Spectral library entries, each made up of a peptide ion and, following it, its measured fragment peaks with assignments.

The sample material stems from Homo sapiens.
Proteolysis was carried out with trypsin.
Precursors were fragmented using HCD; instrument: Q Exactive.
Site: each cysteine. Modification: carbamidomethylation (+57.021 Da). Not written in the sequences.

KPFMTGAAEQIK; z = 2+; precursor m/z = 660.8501
<pre>
#1 101.071|19 "imm Q"
#2 101.108|10 "a1"
#3 102.056|15 "imm E"
#4 110.072|17
#5 120.082|10 "imm F"
#6 129.103|70 "y1-H2O"
#7 130.066|14
#8 130.087|42 "y1-NH3"
#9 132.081|17
#10 136.076|51
#11 147.113|58 "y1"
#12 159.092|100
#13 170.060|19
#14 175.120|19
#15 201.123|9
#16 209.129|11 "b2-NH3"
#17 214.098|13
#18 217.134|23 "internal PF-CO"
#19 226.154|23 "b2"
#20 240.135|5
#21 245.129|24 "internal PF"
#22 258.110|5 "internal EQ"
#23 258.146|20
#24 260.198|15 "y2"
#25 276.156|19
#26 284.103|16
#27 355.214|10 "b3-H2O"
#28 370.246|5 "y3-H2O"
#29 371.231|5 "y3-NH3"
#30 376.172|5 "internal PFM"
#31 385.220|5
#32 388.255|9 "y3"
#33 423.192|5
#34 431.697|33
#35 439.222|17
#36 467.223|11 "b9^2"
#37 467.716|5
#38 500.248|10
#39 503.211|18
#40 504.262|9 "b4"
#41 517.302|6 "y4"
#42 596.806|14 "y11^2"
#43 603.789|58
#44 605.313|5 "b5"
#45 609.325|14
#46 644.755|5
#47 651.853|25 "precursor-H2O^2"
#48 652.350|34 "precursor-NH3^2"
#49 653.266|11
#50 694.257|5
#51 716.393|22 "y7"
#52 787.374|8 "b8-NH3"
#53 804.415|16 "b8"
#54 817.440|28 "y8"
#55 822.359|29
#56 835.388|11
#57 933.444|16 "b9"
#58 948.489|24 "y9"
#59 1043.482|5 "b10-H2O"
#60 1061.516|23 "b10"
#61 1095.562|28 "y10"
#62 1096.546|17
#63 1174.604|9 "b11"
#64 1192.602|35 "y11"
</pre>
Estimated confidence: firm, 99%

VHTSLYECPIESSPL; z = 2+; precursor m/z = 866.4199
<pre>
#1 102.056|2 "imm E"
#2 110.072|4 "imm H"
#3 120.081|3
#4 129.067|2
#5 129.103|2
#6 133.043|7 "imm C(cam)"
#7 136.076|8 "imm Y"
#8 147.113|3
#9 157.098|3 "internal SP-CO"
#10 159.092|2
#11 175.119|3
#12 183.150|15
#13 185.092|5 "internal SP"
#14 197.129|2
#15 199.072|1
#16 210.087|2
#17 211.145|6 "y2-H2O"
#18 214.156|3
#19 220.109|2
#20 224.141|1
#21 226.155|2
#22 229.155|100 "y2"
#23 237.135|7 "b2"
#24 239.114|2 "internal HT"
#25 242.151|2
#26 244.166|10
#27 286.104|1
#28 292.132|1
#29 296.106|3
#30 301.096|4
#31 316.188|7 "y3"
#32 319.108|2
#33 338.183|2 "b3"
#34 340.188|7 "internal PIE"
#35 343.236|1
#36 371.174|3 "internal CPI"
#37 407.206|3 "b4-H2O"
#38 409.210|2
#39 427.221|2 "internal PIES"
#40 450.222|2
#41 478.233|1
#42 496.238|3
#43 500.220|2 "internal ECPI"
#44 520.291|4 "b5-H2O"
#45 538.300|5 "b5"
#46 544.250|1 "b9^2"
#47 673.372|2 "a6"
#48 683.353|2 "b6-H2O"
#49 701.363|6 "b6"
#50 747.358|1
#51 811.433|2
#52 812.401|2 "b7-H2O"
#53 830.408|9 "b7"
#54 899.432|4
#55 962.444|2 "a8"
#56 972.428|4 "b8-H2O"
#57 990.437|15 "b8"
#58 1200.567|3 "b10"
#59 1201.591|2
#60 1329.615|2 "b11"
</pre>
Estimated confidence: firm, 99%